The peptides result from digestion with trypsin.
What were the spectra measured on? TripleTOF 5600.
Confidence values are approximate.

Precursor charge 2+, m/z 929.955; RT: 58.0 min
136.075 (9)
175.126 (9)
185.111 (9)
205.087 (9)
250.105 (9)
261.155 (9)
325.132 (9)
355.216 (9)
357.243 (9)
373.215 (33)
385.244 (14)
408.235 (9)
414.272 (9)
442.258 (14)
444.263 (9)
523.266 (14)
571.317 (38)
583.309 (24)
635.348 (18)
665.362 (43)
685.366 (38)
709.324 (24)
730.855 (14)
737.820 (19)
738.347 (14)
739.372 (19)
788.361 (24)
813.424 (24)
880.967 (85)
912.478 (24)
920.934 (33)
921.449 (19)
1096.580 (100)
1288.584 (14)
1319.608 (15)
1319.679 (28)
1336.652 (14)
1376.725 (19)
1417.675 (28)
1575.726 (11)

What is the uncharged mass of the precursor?
First m/z − 1.00728, then × 2: 1857.895 Da.

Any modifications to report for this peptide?
Yes, the peptide bears phosphorylation on S8.

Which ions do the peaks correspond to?
373.215 → y3
385.244 → b4
414.272 → a5
442.258 → b5
571.317 → y5
583.309 → y11-H3PO4++
665.362 → b8-H3PO4
685.366 → y6
709.324 → y13++
739.372 → y15-H3PO4++
788.361 → y15++
813.424 → y7
880.967 → prec-H3PO4++
912.478 → y8
920.934 → prec-H2O++
921.449 → prec-NH3++
1096.580 → y10
1288.584 → b13
1319.679 → y13-H3PO4
1417.675 → y13
1575.726 → y15

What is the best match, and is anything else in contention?
LGLTGPGS[Phospho]PSVQNPTPTR - 99%

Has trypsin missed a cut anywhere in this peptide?
None present.

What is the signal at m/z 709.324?
What appears at m/z 709.324 is y13++, namely the last 13 residues (PGSPSVQNPTPTR), charge 2+.

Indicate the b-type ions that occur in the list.
b4, b5 and b13.